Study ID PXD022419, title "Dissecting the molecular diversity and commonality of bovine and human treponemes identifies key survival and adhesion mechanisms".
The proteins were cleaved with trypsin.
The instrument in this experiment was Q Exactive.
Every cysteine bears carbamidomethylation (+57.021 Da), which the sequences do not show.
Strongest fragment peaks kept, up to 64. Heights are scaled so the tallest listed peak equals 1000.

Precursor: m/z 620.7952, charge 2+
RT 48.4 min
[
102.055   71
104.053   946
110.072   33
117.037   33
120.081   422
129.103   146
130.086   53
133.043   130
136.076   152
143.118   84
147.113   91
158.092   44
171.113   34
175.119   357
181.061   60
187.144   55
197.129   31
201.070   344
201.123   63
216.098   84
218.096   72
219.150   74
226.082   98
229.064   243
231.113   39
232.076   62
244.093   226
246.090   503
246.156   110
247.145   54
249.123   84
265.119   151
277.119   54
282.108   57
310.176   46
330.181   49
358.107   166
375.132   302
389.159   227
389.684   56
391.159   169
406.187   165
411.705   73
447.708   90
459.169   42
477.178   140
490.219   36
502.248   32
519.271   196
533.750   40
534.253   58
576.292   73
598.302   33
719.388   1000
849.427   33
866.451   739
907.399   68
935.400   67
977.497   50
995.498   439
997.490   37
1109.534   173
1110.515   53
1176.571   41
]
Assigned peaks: 102.06 (immonium E) | 104.05 (immonium M) | 120.08 (immonium F) | 133.04 (immonium C(cam)) | 158.09 (y1-NH3) | 175.12 (y1) | 201.12 (internal-VT) | 216.10 (internal-NE-CO) | 218.10 (a2) | 219.15 (internal-FV-CO) | 226.08 (internal-NE-H2O) | 229.06 (b2-NH3) | 232.08 (internal-CA) | 244.09 (internal-NE) | 246.09 (b2) | 246.16 (y2) | 247.15 (internal-FV) | 249.12 (internal-EF-CO) | 277.12 (internal-EF) | 358.11 (b3-NH3) | 375.13 (b3) | 389.16 (y3-NH3) | 391.16 (internal-NEF) | 406.19 (y3) | 502.25 (y4-NH3) | 519.27 (y4) | 719.39 (y6) | 849.43 (y7-NH3) | 866.45 (y7) | 995.50 (y8) | 1109.53 (y9)
ID: MNEFVTLCAR
Match confidence: secure
Other contenders: none found
PTMs: only the fixed ones | Intensity explained: 75% | Bonds covered: 8 of 9 | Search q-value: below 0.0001 | Observed mass: 1239.576 Da | Order not shown by the fragments: V5-T6